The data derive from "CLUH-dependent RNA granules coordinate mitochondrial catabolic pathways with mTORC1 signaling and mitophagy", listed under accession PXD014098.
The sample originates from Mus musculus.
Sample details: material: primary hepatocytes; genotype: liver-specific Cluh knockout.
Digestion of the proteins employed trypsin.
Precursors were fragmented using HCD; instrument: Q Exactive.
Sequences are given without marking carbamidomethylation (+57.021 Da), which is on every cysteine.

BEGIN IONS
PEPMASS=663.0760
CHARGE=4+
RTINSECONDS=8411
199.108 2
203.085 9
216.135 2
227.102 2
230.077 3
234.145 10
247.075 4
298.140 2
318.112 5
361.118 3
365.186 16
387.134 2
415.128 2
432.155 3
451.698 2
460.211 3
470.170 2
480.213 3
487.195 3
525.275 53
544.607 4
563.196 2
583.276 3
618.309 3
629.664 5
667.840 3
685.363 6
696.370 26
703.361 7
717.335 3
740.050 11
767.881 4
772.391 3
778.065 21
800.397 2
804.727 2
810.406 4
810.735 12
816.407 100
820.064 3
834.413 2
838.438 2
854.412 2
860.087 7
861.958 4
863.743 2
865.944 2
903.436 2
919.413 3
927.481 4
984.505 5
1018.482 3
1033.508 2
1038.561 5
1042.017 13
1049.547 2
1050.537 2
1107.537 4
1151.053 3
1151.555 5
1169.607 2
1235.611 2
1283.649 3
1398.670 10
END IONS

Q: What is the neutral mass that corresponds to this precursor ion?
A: 2648.275 Da, where the mass equals 4 times (m/z − 1.00728).

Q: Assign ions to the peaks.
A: y2 +SK = 234.145 | y3 +M = 365.186 | y4 +D = 480.213 | y9 = 1049.547 | y9++ = 525.275 | y11 +AD = 1235.611 | y11++ = 618.309 | y12++ +V = 667.840 | y13++ +A = 703.361 | y14++ +E = 767.881 | y15++ +P = 816.407 | y15+++ = 544.607 | y16++ +V = 865.944 | y17+++ +R = 629.664 | y19+++ +TV = 696.370 | y20+++ +M = 740.050 | y21+++ +N = 778.065 | y23+++ +MD = 860.087 | b2 +AM = 203.085 | b3 +D = 318.112 | b4 +N = 432.155 | b5 +M = 563.196 | b8 +TVR = 919.413 | b8++ = 460.211 | b9 +V = 1018.482 | y2-H2O = 216.135 | b4-NH3 = 415.128 | b8-NH3++ = 451.698 | int(PE-CO) = 199.108 | int(PE) = 227.102 | int(DN) = 230.077 | int(MD) = 247.075 | int(PEA) = 298.140 | int(MDN) = 361.118 | int(PEAVAD) = 583.276

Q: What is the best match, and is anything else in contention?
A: AMDNMTVRVPEAVADVRQSVDMSK
ID confidence: firm, 99%

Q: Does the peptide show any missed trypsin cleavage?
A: 2, located after R8 and R17.

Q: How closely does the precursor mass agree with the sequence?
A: Error in ppm: +1.1 (calculated m/z 663.0753).

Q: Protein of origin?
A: Adrenodoxin, mitochondrial (Fdx1, P46656), residues 163 to 186.